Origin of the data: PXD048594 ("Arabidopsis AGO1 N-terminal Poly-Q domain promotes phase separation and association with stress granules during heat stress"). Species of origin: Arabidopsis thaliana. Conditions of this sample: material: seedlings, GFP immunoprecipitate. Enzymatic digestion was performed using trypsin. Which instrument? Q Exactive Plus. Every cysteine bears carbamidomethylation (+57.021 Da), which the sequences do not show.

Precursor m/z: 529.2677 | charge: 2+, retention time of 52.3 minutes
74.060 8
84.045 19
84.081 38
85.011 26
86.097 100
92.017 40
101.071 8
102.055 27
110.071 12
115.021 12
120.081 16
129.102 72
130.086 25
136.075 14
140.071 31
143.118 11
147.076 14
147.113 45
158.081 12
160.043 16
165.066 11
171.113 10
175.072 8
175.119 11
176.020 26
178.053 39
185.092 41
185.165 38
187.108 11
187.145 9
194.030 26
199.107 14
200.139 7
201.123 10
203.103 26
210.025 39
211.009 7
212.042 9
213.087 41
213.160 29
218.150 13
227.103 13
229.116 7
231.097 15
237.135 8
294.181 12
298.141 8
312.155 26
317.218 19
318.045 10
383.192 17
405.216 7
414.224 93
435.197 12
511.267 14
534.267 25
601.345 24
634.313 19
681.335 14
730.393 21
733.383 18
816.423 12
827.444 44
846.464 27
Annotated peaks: y1 at 147.113; y2 at 294.181; y5 at 601.345; y6 at 730.393; y7 at 827.444; y7²⁺ at 414.224; b2 at 231.097; y1-H2O at 129.102; y1-NH3 at 130.086; y7-H2O²⁺ at 405.216; b2-H2O at 213.087; a1 at 102.055; a2 at 203.103; int. PEA at 298.141; int. PEAH at 435.197; int. PEAHV at 534.267; int. PEAHVF at 681.335; imm T at 74.060; imm E-H2O at 84.045; imm K-NH3 at 84.081; imm H at 110.071; imm F at 120.081
Sequences that fit: {"ETPEAHVFK": 0.98}
Elemental formula: C48H72N12O15; Monoisotopic mass: 1056.5240 Da; Mass error: -3.0 ppm; Explained intensity: 42%; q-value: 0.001; Observed mass: 1056.521 Da; Order not fixed by the main ion series: E1-T2, A5-V7